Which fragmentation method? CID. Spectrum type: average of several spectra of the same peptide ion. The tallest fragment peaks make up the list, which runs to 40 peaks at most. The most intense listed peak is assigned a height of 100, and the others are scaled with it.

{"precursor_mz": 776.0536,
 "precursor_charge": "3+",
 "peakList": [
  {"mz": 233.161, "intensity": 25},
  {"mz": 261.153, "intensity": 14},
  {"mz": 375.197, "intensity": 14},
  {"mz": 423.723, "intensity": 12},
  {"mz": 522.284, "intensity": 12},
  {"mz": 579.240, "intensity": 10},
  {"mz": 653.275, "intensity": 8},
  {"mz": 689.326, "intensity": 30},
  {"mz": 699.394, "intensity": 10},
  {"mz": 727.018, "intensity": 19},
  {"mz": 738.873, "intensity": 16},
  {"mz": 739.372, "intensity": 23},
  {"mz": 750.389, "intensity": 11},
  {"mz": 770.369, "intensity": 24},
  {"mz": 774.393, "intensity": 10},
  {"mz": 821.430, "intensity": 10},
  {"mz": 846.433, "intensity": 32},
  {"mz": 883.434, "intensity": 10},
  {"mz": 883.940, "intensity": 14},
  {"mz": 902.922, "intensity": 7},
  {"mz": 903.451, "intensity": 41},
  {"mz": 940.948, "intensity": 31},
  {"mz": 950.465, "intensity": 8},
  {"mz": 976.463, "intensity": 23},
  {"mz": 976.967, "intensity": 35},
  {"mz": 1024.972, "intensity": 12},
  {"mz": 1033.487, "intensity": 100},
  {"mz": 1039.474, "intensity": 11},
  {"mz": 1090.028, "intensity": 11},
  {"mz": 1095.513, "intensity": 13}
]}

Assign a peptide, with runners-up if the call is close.
- FINADNQHLVSHEAIDFLDK	firm

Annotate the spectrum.
y(4) = 522.284, y(6) = 750.389, y(7) = 821.430, y(8) = 950.465, y(15)^2+ = 883.434, y(16)^2+ = 940.948, y(18)^2+ = 1033.487, y(18)^3+ = 689.326, y(19)^2+ = 1090.028, y(19)^3+ = 727.018, b(2) = 261.153, b(3) = 375.197, b(16)^2+ = 902.922, b(17)^2+ = 976.463, y(18)-NH3^2+ = 1024.972, a(2) = 233.161, precursor-NH3^3+ = 770.369, y(15)^2+ 13C = 883.940, b(17)^2+ 13C = 976.967